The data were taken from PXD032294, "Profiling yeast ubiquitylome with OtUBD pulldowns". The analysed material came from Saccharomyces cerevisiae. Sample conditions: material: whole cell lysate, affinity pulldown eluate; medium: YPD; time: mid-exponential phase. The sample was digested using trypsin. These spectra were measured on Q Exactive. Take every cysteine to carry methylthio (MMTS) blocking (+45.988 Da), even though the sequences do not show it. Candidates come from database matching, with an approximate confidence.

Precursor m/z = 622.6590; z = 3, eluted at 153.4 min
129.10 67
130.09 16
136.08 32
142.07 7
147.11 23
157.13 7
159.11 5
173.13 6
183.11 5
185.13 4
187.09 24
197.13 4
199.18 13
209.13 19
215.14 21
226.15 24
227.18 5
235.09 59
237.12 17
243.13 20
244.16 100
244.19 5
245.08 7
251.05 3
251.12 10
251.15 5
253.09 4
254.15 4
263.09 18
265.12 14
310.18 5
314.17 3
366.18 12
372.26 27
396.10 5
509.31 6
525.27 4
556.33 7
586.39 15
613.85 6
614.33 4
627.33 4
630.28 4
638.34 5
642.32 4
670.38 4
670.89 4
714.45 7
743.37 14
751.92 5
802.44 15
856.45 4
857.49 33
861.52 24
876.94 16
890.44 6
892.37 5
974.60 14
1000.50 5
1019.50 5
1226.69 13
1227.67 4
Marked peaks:
147.11: y1 +K
244.16: y2 +P
372.26: y3 +K
586.39: y5 +TI
714.45: y6 +Q
861.52: y7 +F
974.60: y8 +L
556.33: y9^2 +H
1226.69: y10 +D
613.85: y10^2
670.38: y11^2 +I
751.92: y12^2 +Y
802.44: y13^2 +T
876.94: y14^2 +C
263.09: b2 +IC
892.37: b7
129.10: y1-H2O
130.09: y1-NH3
226.15: y2-H2O
245.08: b2-H2O
235.09: a2
197.13: internal TI-H2O
215.14: internal TI
237.12: internal TY-CO
251.15: internal HL
253.09: internal DH
265.12: internal TY
366.18: internal IDH
136.08: Imm-Y
670.89: y11^2 iso1
Sequence: ICTYIDHLFQTIKPK 99%
Mass error: -1.5 ppm
Matched intensity: 70%
Bond coverage: 13 of 14
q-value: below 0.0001
Protein: 5'-3' exoribonuclease 1 (XRN1, P22147)
Taxon: Saccharomyces cerevisiae
Residues whose order the peaks leave open: T11-I12